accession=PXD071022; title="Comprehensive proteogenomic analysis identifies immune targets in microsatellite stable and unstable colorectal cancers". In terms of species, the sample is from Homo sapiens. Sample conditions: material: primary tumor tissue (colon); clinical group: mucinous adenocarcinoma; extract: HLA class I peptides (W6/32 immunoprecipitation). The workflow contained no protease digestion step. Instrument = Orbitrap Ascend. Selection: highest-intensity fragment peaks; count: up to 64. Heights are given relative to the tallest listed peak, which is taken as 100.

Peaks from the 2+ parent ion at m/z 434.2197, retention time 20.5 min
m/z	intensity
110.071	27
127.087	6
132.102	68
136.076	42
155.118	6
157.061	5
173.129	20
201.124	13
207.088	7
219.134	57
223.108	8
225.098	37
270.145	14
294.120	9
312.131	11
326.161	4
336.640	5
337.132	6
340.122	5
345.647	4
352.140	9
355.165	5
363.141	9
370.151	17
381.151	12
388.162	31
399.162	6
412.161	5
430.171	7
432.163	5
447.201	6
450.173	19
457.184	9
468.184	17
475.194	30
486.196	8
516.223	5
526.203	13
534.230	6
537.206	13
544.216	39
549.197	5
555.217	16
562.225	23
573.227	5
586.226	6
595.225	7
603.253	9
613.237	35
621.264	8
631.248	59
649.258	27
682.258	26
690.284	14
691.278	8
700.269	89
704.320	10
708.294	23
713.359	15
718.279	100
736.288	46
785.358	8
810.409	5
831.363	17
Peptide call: GPSQAHSAL (prob. 65%)
Observed mass: 866.425 Da
Fragment annotation: 110.071 H immonium | 127.087 a2+ | 132.102 y1+ | 713.359 y7+ | 810.409 y8+